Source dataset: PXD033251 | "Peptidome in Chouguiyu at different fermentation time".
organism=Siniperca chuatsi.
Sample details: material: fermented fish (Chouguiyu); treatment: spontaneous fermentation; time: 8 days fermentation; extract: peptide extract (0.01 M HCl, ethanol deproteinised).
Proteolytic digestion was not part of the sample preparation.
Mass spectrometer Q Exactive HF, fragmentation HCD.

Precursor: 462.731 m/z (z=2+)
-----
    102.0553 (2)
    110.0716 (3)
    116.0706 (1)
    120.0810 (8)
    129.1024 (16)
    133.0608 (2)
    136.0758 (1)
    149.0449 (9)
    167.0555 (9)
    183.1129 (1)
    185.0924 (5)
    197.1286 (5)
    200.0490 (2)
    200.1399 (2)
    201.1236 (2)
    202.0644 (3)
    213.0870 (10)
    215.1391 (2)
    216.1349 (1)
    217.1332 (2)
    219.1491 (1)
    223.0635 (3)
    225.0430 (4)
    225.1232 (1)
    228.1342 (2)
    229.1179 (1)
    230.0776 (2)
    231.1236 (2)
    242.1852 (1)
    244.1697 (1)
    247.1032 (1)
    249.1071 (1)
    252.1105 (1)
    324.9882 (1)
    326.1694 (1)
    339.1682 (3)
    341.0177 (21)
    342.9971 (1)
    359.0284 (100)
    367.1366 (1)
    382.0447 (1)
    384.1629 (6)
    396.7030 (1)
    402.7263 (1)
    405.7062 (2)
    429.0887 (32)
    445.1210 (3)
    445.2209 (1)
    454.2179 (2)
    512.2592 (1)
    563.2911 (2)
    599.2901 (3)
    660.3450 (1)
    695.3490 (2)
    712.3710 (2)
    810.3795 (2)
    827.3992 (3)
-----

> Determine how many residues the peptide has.
A total of 8 residues.

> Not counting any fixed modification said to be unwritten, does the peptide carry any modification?
Negative.

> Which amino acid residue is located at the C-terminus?
Asparagine (N)

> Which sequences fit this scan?
PDLSKHNN, 0.99

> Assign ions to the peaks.
H immonium = 110.0716, y1 = 133.0608, a2 = 185.0924, b2 = 213.0870, y2-NH3 = 230.0776, y2 = 247.1032, b3 = 326.1694, y3-NH3 = 367.1366, y3 = 384.1629, b7++ = 396.7030, p-NH3++ = 454.2179, y4 = 512.2592, y5 = 599.2901, b6-H2O = 660.3450, y6-NH3 = 695.3490, y6 = 712.3710, y7-NH3 = 810.3795, y7 = 827.3992